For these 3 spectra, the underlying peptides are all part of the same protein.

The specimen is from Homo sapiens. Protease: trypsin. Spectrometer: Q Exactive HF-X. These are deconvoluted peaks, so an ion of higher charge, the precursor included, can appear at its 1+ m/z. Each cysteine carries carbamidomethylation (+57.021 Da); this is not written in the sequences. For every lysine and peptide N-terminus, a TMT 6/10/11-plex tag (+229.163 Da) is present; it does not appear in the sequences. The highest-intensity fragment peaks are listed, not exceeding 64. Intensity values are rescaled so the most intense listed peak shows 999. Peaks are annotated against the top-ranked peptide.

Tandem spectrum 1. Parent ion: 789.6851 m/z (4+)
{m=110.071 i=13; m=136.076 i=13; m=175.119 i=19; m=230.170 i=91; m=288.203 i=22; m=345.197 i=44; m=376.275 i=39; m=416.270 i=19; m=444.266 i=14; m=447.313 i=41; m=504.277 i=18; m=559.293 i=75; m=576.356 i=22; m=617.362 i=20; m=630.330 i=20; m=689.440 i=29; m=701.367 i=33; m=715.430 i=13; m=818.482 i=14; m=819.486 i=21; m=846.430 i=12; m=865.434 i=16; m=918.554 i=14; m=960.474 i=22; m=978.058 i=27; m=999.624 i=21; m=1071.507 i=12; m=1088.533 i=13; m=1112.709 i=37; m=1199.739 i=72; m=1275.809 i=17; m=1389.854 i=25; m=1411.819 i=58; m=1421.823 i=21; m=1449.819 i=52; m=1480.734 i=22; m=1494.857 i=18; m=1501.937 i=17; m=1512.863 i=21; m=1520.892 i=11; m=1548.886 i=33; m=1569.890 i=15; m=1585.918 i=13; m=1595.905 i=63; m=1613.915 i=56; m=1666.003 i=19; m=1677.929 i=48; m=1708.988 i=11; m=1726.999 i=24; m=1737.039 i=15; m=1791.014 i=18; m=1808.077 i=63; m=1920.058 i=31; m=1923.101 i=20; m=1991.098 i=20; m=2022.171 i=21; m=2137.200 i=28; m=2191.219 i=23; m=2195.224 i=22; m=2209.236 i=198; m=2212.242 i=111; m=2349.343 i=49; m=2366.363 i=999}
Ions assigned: 230.170 (whole tag), 1199.739 (b7), 1595.905 (b11-H2O), 1411.819 (b9), 1613.915 (b11), 1112.709 (b6), 978.058 (b14²⁺), 1726.999 (b12), 288.203 (y2), 960.474 (y8), 1512.863 (b10), 999.624 (b5), 617.362 (y5), 175.119 (y1), 416.270 (b2), 1494.857 (b10-H2O), 504.277 (y4), 1088.533 (y9), 1585.918 (a11), 846.430 (y7), 1071.507 (y9-NH3), 1708.988 (b12-H2O)
Proposed peptide: SVPKEISPDTTLLDLQNNDISELR
How sure: 99%
Next best: none in contention

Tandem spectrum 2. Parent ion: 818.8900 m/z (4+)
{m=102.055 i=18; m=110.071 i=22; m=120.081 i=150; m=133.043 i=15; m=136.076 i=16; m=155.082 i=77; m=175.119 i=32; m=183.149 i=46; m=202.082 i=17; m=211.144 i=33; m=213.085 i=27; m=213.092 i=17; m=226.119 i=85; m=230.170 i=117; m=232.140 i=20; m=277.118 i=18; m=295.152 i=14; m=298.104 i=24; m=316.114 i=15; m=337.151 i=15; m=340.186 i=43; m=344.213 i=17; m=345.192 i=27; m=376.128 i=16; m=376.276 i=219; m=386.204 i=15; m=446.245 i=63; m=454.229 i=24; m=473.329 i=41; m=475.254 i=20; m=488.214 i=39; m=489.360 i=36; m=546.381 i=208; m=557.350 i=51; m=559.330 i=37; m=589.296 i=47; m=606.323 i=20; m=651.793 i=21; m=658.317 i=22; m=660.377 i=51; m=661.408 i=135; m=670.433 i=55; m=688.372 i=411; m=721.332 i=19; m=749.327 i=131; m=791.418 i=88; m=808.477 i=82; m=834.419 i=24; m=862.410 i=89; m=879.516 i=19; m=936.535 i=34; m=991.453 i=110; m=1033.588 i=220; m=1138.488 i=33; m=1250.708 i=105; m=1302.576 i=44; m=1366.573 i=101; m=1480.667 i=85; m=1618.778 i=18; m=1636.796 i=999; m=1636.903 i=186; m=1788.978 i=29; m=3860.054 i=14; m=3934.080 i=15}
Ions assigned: 1033.588 (y8), 376.276 (y1), 546.381 (y3), 120.081 (imm(F)), 661.408 (y4), 749.327 (b4), 230.170 (whole tag), 991.453 (b6), 1366.573 (b10), 862.410 (b5), 226.119 (int(PGA)), 808.477 (y5), 589.296 (b3), 1302.576 (b10-CH4SO), 340.186 (int(PLE)), 488.214 (int(PGAFD)), 489.360 (y2), 936.535 (y7), 1138.488 (b7), 454.229 (int(NPLE)), 834.419 (a5), 475.254 (b2), 879.516 (y6), 721.332 (a4), 102.055 (imm(E)), 344.213 (b1), 376.128 (int(M[+15.9949]GGN)), 133.043 (imm(C(cam)))
Proposed peptide: NMNCIEM[+15.9949]GGNPLENSGFEPGAFDGLK
How sure: 99%
Next best: none in contention

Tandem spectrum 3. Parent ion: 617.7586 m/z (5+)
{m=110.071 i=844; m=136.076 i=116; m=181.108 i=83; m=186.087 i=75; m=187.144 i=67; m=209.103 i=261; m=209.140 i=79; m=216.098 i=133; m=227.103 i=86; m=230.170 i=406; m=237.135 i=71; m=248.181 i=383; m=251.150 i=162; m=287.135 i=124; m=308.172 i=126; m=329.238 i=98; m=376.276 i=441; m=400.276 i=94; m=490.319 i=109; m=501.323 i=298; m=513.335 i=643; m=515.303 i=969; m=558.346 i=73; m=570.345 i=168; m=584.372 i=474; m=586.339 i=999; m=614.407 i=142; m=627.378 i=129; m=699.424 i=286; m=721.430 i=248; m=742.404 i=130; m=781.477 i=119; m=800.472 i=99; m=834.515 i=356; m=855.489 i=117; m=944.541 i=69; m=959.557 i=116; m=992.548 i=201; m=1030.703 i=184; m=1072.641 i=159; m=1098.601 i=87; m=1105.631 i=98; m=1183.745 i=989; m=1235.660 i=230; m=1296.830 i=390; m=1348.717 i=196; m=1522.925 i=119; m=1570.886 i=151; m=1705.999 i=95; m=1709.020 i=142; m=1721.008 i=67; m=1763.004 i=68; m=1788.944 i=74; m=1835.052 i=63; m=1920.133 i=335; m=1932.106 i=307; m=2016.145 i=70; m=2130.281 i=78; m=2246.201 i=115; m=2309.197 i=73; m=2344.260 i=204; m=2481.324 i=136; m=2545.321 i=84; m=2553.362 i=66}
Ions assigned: 1183.745 (b7), 110.071 (imm(H)), 376.276 (y1), 230.170 (whole tag), 1296.830 (b8), 501.323 (b3), 992.548 (y6), 1348.717 (y9), 570.345 (int(PKD)), 614.407 (b4), 742.404 (y4), 627.378 (y3), 1522.925 (b10), 855.489 (y5), 490.319 (y2), 1105.631 (y7), 1788.944 (y13)
Proposed peptide: LTGIPKDLPETLNELHLDHNK
How sure: 98%
Next best: none in contention

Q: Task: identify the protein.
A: Biglycan (BGN, P21810).

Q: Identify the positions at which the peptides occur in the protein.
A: SVPKEISPDTTLLDLQNNDISELR (83-106), NMNCIEMGGNPLENSGFEPGAFDGLK (184-209), LTGIPKDLPETLNELHLDHNK (220-240).

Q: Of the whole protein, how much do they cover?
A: 19% of the sequence (71 out of 368 residues).